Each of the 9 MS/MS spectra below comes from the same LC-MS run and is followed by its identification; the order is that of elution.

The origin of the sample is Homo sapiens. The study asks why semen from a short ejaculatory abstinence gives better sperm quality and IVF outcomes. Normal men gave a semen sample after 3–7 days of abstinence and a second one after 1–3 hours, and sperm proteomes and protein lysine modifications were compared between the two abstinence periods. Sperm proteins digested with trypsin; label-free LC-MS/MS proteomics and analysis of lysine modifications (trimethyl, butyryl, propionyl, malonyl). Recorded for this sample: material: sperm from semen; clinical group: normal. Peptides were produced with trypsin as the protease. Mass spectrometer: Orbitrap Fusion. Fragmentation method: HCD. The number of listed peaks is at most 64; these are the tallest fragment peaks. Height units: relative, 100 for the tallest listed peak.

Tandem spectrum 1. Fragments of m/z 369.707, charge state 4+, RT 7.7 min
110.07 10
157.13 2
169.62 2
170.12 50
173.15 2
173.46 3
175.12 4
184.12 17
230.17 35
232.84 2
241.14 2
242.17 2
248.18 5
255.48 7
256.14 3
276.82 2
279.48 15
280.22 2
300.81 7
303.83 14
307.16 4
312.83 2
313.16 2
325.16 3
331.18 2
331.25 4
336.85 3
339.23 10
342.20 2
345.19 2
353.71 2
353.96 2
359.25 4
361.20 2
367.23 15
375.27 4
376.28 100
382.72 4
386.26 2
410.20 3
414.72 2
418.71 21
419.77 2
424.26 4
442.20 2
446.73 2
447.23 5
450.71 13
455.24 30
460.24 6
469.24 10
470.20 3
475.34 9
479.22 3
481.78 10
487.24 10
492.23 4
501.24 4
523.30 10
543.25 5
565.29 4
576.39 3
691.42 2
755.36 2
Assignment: [TMT6plex]-HM[Oxidation]DRDTVK[TMT6plex]
Probability correct: 99%
Calculated monoisotopic mass: 1474.7968 Da
Share of listed intensity explained: 49%
Bond coverage: 7 of 7
Measured neutral mass: 1474.799 Da
Order not fixed by the main ion series: none
Identified fragments:
| m/z | ion |
|---|---|
| 376.28 | y1 |
| 230.17 | intact tag |
| 184.12 | b1++ |
| 367.23 | b1 |
| 450.71 | b5++ |
| 481.78 | y6++ |
| 339.23 | a1 |
| 110.07 | imm(H) |
| 475.34 | y2 |
| 300.81 | b5+++ |
| 501.24 | b6++ |
| 565.29 | b3-CH4SO |
| 492.23 | b6-H2O++ |
| 359.25 | y1-NH3 |
| 424.26 | y5++ |
| 576.39 | y3 |
| 691.42 | y4 |
| 353.96 | p-CH4SO++++ isotope |
| 353.71 | p-CH4SO++++ |
| 442.20 | b5-NH3++ |

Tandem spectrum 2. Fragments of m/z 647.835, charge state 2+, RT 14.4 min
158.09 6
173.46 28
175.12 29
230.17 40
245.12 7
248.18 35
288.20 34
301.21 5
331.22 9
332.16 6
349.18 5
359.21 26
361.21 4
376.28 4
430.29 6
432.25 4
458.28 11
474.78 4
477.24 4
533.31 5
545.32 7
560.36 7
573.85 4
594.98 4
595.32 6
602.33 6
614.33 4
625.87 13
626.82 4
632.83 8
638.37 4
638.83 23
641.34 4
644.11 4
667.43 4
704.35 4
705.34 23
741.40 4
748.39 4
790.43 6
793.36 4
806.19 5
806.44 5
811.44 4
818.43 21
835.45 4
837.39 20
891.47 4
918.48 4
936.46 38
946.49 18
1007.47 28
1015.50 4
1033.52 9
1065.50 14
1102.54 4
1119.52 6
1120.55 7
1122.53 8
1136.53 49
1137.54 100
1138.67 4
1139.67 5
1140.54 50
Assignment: [TMT6plex]-EVSC[Carbamidomethyl]LQSSR
Probability correct: 99%
Calculated monoisotopic mass: 1293.6550 Da
Share of listed intensity explained: 39%
Bond coverage: 8 of 8
Measured neutral mass: 1293.655 Da
Order not fixed by the main ion series: none
Identified fragments:
| m/z | ion |
|---|---|
| 230.17 | intact tag |
| 936.46 | y8 |
| 175.12 | y1 |
| 359.21 | b1 |
| 705.34 | b4 |
| 638.83 | p-H2O++ |
| 818.43 | b5 |
| 837.39 | y7 |
| 946.49 | b6 |
| 458.28 | b2 |
| 331.22 | a1 |
| 1033.52 | b7 |
| 1120.55 | b8 |
| 245.12 | y2-NH3 |
| 545.32 | b3 |
| 158.09 | y1-NH3 |
| 790.43 | a5 |
| 332.16 | y3-NH3 |
| 430.29 | a2 |
| 349.18 | y3 |
| 1102.54 | b8-H2O |
| 477.24 | y4 |
| 1015.50 | b7-H2O |

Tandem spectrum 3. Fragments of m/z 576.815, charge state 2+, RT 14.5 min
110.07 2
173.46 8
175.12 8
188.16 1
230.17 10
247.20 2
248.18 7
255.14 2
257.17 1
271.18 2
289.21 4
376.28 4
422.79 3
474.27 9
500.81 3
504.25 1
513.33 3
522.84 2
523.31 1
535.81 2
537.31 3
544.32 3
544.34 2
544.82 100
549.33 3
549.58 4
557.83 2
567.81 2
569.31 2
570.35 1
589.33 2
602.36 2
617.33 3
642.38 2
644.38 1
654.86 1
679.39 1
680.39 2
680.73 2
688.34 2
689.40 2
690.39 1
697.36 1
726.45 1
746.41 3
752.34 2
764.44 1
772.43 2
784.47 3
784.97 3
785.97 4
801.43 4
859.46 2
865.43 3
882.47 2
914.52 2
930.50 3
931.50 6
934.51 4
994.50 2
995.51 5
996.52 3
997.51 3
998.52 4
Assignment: [TMT6plex]-SM[Oxidation]SSGGILR
Probability correct: 90%
Calculated monoisotopic mass: 1151.6171 Da
Share of listed intensity explained: 52%
Bond coverage: 5 of 8
Measured neutral mass: 1151.615 Da
Order not fixed by the main ion series: S1-M2, S4-G6
Identified fragments:
| m/z | ion |
|---|---|
| 544.82 | p-CH4SO++ |
| 230.17 | intact tag |
| 175.12 | y1 |
| 289.21 | a1 |
| 801.43 | b7-CH4SO |
| 865.43 | b7 |
| 914.52 | b8-CH4SO |
| 772.43 | y8-CH4SO |
| 752.34 | b6 |
| 688.34 | b6-CH4SO |
| 602.36 | y6 |
| 567.81 | p-H2O++ |
| 271.18 | y2-NH3 |
| 689.40 | y7 |
Likely also present: [TMT6plex]-C[Carbamidomethyl]NIPPAPR (2+), giving b2 504.25, y5 537.31, b3 617.33, y7 764.44, b6 882.47

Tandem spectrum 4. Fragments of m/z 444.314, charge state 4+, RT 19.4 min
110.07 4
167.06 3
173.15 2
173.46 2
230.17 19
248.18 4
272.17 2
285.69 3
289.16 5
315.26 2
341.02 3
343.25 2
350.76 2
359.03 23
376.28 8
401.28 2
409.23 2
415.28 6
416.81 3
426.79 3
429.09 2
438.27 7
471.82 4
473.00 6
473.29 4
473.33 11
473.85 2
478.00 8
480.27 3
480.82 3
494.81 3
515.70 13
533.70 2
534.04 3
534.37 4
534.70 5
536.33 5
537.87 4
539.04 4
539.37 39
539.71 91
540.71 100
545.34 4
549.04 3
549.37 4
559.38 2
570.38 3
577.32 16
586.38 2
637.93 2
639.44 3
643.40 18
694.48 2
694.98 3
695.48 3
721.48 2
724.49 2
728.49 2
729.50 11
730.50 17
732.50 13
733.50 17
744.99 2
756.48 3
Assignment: [TMT6plex]-IK[TMT6plex]EIVK[TMT6plex]K[TMT6plex]
Probability correct: 85%
Runners-up: anything else, 15%
Calculated monoisotopic mass: 1773.2263 Da
Share of listed intensity explained: 10%
Bond coverage: 5 of 6
Measured neutral mass: 1773.227 Da
Order not fixed by the main ion series: V5-K6
Identified fragments:
| m/z | ion |
|---|---|
| 230.17 | intact tag |
| 376.28 | y1 |
| 478.00 | y6+++ |
| 415.28 | b3++ |
| 471.82 | b4++ |
| 537.87 | y5++ |
| 416.81 | y3++ |
| 343.25 | b1 |
| 350.76 | b2++ |
| 315.26 | a1 |

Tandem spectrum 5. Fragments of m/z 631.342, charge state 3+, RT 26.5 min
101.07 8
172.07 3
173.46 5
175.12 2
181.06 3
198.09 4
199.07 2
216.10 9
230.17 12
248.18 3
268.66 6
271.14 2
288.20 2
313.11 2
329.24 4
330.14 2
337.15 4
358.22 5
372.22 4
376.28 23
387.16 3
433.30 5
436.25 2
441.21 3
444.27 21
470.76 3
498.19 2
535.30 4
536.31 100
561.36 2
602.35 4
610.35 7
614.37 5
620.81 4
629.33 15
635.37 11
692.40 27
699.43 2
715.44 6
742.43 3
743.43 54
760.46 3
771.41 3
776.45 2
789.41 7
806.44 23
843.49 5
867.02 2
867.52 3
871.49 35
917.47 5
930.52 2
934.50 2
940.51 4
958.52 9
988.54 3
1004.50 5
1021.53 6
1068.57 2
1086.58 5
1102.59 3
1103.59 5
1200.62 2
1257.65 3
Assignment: [TMT6plex]-VDWLQSQNGVC[Carbamidomethyl]K[TMT6plex]
Probability correct: 99%
Calculated monoisotopic mass: 1891.0028 Da
Share of listed intensity explained: 78%
Bond coverage: 10 of 11
Measured neutral mass: 1891.004 Da
Order not fixed by the main ion series: W3-L4
Identified fragments:
| m/z | ion |
|---|---|
| 536.31 | y2 |
| 743.43 | b4 |
| 871.49 | b5 |
| 692.40 | y4 |
| 376.28 | y1 |
| 806.44 | y5 |
| 444.27 | b2 |
| 230.17 | intact tag |
| 635.37 | y3 |
| 958.52 | b6 |
| 216.10 | QS internal |
| 101.07 | imm(Q) |
| 789.41 | y5-NH3 |
| 715.44 | a4 |
| 268.66 | y2++ |
| 1021.53 | y7 |
| 843.49 | a5 |
| 1004.50 | y7-NH3 |
| 1086.58 | b7 |
| 917.47 | y6-NH3 |
| 940.51 | b6-H2O |
| 602.35 | a3 |
| 198.09 | QS-H2O internal |
| 329.24 | b1 |
| 172.07 | NG internal |
| 1257.65 | b9 |
| 387.16 | SQNG internal |
| 271.14 | NGV internal |
| 330.14 | SQN internal |
| 934.50 | y6 |
| 1068.57 | b7-H2O |
| 1200.62 | b8 |

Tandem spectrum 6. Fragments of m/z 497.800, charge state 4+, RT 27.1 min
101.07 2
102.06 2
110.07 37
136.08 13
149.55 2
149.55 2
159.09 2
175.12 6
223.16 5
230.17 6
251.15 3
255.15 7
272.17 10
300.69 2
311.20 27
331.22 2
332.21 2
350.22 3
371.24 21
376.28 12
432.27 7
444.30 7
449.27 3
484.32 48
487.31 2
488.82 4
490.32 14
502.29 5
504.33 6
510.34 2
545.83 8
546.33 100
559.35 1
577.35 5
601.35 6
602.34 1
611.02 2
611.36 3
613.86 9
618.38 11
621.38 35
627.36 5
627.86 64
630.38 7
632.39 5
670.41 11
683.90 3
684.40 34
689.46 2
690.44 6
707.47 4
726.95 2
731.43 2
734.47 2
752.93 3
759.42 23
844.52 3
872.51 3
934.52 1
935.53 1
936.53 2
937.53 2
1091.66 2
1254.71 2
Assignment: [TMT6plex]-FK[TMT6plex]ELDYIHIVPR
Probability correct: 99%
Calculated monoisotopic mass: 1987.1661 Da
Share of listed intensity explained: 71%
Bond coverage: 9 of 11
Measured neutral mass: 1987.171 Da
Order not fixed by the main ion series: F1-E3
Identified fragments:
| m/z | ion |
|---|---|
| 546.33 | b5++ |
| 627.86 | b6++ |
| 484.32 | y4 |
| 110.07 | imm(H) |
| 621.38 | y5 |
| 684.40 | b7++ |
| 311.20 | y5++ |
| 371.24 | y3 |
| 136.08 | imm(Y) |
| 272.17 | y2 |
| 255.15 | y2-NH3 |
| 432.27 | b3++ |
| 175.12 | y1 |
| 230.17 | intact tag |
| 502.29 | b8+++ |
| 223.16 | IH-CO internal |
| 488.82 | b4++ |
| 251.15 | IH internal |
| 449.27 | y7++ |
| 752.93 | b8++ |
| 350.22 | HIV internal |
| 1254.71 | b6 |
| 734.47 | y6 |
| 1091.66 | b5 |
| 487.31 | K[TMT6plex]E internal |
| 102.06 | imm(E) |
Likely also present: [TMT6plex]-TLWEIQNK[TMT6plex] (3+), giving y1 376.28, b2 444.30, y2 490.32, y3 618.38, b3 630.38, b4 759.42, b5 872.51

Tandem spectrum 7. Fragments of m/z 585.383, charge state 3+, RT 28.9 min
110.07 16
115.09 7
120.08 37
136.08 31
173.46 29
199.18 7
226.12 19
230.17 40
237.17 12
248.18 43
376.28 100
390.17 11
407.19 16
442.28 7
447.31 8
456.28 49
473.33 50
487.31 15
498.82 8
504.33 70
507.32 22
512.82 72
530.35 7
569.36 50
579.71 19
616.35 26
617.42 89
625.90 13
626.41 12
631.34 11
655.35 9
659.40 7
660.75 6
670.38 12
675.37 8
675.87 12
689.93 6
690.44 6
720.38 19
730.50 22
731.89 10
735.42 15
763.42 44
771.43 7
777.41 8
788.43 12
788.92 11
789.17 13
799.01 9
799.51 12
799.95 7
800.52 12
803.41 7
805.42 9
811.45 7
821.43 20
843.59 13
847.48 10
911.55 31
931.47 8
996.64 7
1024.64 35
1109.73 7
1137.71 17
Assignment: [TMT6plex]-RPVSLELILQK[TMT6plex]
Probability correct: 99%
Calculated monoisotopic mass: 1753.1231 Da
Share of listed intensity explained: 49%
Bond coverage: 5 of 10
Measured neutral mass: 1753.127 Da
Order not fixed by the main ion series: R1-E6
Identified fragments:
| m/z | ion |
|---|---|
| 376.28 | y1 |
| 617.42 | y3 |
| 512.82 | b7++ |
| 504.33 | y2 |
| 569.36 | b8++ |
| 456.28 | b6++ |
| 230.17 | intact tag |
| 1024.64 | b7 |
| 911.55 | b6 |
| 730.50 | y4 |
| 579.71 | p-NH3+++ |
| 1137.71 | b8 |
| 487.31 | y2-NH3 |
| 843.59 | y5 |
| 996.64 | a7 |
| 1109.73 | a8 |
| 690.44 | b10++ isotope |
| 689.93 | b10++ |

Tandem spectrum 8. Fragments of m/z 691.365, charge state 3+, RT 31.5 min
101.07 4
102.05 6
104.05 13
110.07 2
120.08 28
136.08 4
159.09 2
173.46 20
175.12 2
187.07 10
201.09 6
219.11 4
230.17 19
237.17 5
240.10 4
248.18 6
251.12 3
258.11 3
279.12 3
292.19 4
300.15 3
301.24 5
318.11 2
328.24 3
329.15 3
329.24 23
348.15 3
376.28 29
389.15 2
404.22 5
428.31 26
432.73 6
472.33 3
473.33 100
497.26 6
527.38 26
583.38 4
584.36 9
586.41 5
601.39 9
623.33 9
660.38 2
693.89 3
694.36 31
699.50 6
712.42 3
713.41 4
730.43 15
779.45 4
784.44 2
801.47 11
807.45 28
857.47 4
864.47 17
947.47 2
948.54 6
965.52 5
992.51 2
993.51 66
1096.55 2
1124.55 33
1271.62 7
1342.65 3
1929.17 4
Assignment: [TMT6plex]-TYEAIGEMFAEQPK[TMT6plex]
Probability correct: 99%
Calculated monoisotopic mass: 2071.0702 Da
Share of listed intensity explained: 75%
Bond coverage: 11 of 13
Measured neutral mass: 2071.073 Da
Order not fixed by the main ion series: T1-E3
Identified fragments:
| m/z | ion |
|---|---|
| 473.33 | y2 |
| 993.51 | b7 |
| 1124.55 | b8 |
| 694.36 | b4 |
| 376.28 | y1 |
| 120.08 | imm(F) |
| 807.45 | b5 |
| 230.17 | intact tag |
| 864.47 | b6 |
| 730.43 | y4 |
| 104.05 | imm(M) |
| 801.47 | y5 |
| 187.07 | GE internal |
| 601.39 | y3 |
| 584.36 | y3-NH3 |
| 623.33 | b3 |
| 1271.62 | b9 |
| 948.54 | y6 |
| 201.09 | EA internal |
| 102.05 | imm(E) |
| 237.17 | y2++ |
| 965.52 | a7 |
| 240.10 | EQ-H2O internal |
| 779.45 | a5 |
| 583.38 | y3-H2O |
| 219.11 | FA internal |
| 136.08 | imm(Y) |
| 101.07 | imm(Q) |
| 712.42 | y4-H2O |
| 1342.65 | b10 |
| 329.15 | AEQ internal |
| 258.11 | EQ internal |
| 279.12 | MF internal |
| 348.15 | FAE internal |
| 251.12 | MF-CO internal |
| 300.15 | IGE internal |
| 318.11 | GEM internal |
| 784.44 | y5-NH3 |
| 1096.55 | a8 |

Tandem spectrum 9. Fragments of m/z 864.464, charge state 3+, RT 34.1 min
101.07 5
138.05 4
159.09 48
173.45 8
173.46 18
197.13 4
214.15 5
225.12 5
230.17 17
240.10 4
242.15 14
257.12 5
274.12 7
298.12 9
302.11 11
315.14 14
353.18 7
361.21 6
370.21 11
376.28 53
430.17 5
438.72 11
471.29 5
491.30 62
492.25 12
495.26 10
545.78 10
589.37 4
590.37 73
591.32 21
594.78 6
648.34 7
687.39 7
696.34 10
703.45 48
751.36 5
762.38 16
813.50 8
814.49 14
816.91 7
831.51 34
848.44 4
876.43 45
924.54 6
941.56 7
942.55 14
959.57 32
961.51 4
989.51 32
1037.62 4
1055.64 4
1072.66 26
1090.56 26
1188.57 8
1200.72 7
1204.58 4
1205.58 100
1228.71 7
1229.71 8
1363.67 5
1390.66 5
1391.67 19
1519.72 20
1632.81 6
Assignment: [TMT6plex]-MMVGNNLTDWQLQQLVDK[TMT6plex]
Probability correct: 99%
Calculated monoisotopic mass: 2590.3653 Da
Share of listed intensity explained: 84%
Bond coverage: 17 of 17
Measured neutral mass: 2590.370 Da
Order not fixed by the main ion series: none
Identified fragments:
| m/z | ion |
|---|---|
| 1205.58 | b9 |
| 590.37 | y3 |
| 491.30 | y2 |
| 376.28 | y1 |
| 159.09 | imm(W) |
| 703.45 | y4 |
| 876.43 | b6 |
| 831.51 | y5 |
| 989.51 | b7 |
| 959.57 | y6 |
| 1090.56 | b8 |
| 1072.66 | y7 |
| 591.32 | b3 |
| 1519.72 | b11 |
| 1391.67 | b10 |
| 230.17 | intact tag |
| 762.38 | b5 |
| 814.49 | y5-NH3 |
| 942.55 | y6-NH3 |
| 242.15 | QL internal |
| 315.14 | WQ internal |
| 492.25 | b2 |
| 302.11 | DW internal |
| 370.21 | QLQ internal |
| 1188.57 | b9-NH3 |
| 813.50 | y5-H2O |
| 274.12 | DW-CO internal |
| 648.34 | b4 |
| 941.56 | y6-H2O |
| 1200.72 | y8 |
| 1632.81 | b12 |
| 361.21 | b1 |
| 257.12 | QQ internal |
| 430.17 | DWQ internal |
| 214.15 | QL-CO internal |
| 101.07 | imm(Q) |
| 471.29 | y6-H2O++ |
| 1363.67 | a10 |
| 1055.64 | y7-NH3 |
| 848.44 | a6 |
| 961.51 | a7 |